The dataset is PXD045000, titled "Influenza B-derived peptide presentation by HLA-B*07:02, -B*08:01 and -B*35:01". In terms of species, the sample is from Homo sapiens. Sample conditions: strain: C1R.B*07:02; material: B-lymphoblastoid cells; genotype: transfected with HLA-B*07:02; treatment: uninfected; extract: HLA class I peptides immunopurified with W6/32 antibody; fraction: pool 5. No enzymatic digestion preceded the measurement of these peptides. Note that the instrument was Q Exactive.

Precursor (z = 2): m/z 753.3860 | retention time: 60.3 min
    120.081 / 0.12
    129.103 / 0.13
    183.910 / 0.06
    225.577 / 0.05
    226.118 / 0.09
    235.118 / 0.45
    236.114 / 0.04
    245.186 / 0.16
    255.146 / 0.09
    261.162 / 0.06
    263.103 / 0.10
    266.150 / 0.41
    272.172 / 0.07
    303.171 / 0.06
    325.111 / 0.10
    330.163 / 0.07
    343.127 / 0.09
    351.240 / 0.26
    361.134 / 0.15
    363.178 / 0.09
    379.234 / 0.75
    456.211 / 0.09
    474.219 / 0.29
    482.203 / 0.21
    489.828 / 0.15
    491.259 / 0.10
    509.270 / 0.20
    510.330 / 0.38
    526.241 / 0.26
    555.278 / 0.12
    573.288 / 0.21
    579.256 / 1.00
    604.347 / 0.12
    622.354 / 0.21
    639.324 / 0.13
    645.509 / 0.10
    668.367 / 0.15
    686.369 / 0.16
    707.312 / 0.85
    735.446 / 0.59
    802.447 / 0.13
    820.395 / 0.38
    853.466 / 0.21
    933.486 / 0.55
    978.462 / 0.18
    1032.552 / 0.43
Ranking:
#1 GSTDLVLIGAPHYY [0.99]
Modifications: none
Monoisotopic mass: 1504.7562 Da
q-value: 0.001
Assignments: 482.203 -> y3 | 579.256 -> y4 | 707.312 -> y6 | 820.395 -> y7 | 933.486 -> y8 | 1032.552 -> y9 | 361.134 -> b4 | 474.219 -> b5 | 573.288 -> b6 | 686.369 -> b7 | 343.127 -> b4-H2O | 456.211 -> b5-H2O | 555.278 -> b6-H2O | 668.367 -> b7-H2O | 226.118 -> int. GAP | 235.118 -> int. PH | 330.163 -> int. TDL | 363.178 -> int. GAPH